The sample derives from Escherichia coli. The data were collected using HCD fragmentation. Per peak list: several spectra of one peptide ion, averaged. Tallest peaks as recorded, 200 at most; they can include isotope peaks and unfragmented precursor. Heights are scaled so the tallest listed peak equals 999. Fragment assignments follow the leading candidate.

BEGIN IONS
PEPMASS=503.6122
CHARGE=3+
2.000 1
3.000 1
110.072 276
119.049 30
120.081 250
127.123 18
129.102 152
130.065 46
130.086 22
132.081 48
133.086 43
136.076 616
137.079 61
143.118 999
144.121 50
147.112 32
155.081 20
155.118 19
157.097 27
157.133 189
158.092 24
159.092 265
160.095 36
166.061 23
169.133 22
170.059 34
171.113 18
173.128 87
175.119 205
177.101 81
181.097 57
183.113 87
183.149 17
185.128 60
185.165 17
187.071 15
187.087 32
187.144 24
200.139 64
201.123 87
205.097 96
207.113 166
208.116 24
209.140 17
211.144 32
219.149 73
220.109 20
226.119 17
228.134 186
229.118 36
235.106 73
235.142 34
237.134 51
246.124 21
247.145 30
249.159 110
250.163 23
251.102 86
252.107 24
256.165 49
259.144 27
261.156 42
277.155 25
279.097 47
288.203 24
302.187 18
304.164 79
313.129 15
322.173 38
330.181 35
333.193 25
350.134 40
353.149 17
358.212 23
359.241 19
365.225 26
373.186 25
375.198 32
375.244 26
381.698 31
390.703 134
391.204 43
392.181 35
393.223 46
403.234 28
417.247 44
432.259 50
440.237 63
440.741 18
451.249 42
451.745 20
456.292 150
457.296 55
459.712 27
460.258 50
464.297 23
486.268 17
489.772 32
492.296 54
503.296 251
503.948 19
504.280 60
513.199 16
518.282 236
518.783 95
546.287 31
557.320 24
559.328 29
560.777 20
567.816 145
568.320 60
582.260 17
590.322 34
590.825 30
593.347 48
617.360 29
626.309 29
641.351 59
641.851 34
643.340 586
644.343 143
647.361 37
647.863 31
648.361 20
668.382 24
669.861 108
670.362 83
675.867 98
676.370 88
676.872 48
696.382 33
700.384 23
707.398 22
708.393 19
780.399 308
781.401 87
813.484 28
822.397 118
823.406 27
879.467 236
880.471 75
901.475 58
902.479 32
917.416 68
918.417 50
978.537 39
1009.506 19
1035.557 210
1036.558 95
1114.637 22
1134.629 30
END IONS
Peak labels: immonium H (110.07); immonium F (120.08); int. VG-CO (129.10); a1+ (143.12); a1+ isotope (144.12); int. VG (157.10); y1-NH3+ (158.09); b1+ (171.11); y1+ (175.12); int. GF-CO (177.10); a2+ (200.14); int. GF (205.10); int. VH-CO (209.14); int. FV-CO (219.15); b2+ (228.13); int. VH (237.13); int. FV (247.15); int. VGV (256.17); y2+ (304.16); y5++ (322.17); b3+ (375.20); y6-H2O++ (381.70); y6++ (390.70); y6++ isotope (391.20); int. GVVH (393.22); int. FVGV (403.23); y3+ (417.25); y7++ (440.24); y7++ isotope (440.74); y8++ (489.77); y9++ (518.28); y9++ isotope (518.78); y4+ (546.29); y10++ (567.82); y10++ isotope (568.32); y5-NH3+ (626.31); y11++ (641.35); y11++ isotope (641.85); y5+ (643.34); y5+ isotope (644.34); y12++ (669.86); y12++ isotope (670.36); y6+ (780.40); y6+ isotope (781.40); y7+ (879.47); y7+ isotope (880.47); y8+ (978.54); y9+ (1035.56); y9+ isotope (1036.56); y10+ (1134.63)
What it could be:
- [Carbamidomethyl]-IGFVGVVHPELER [99%]
Elemental formula: C69H109N19O19; Calculated monoisotopic mass: 1507.8147 Da; Share of listed intensity explained: 54%; Bond coverage: 12 of 12; Protein's organism: Escherichia coli; Stretches of unproven order: none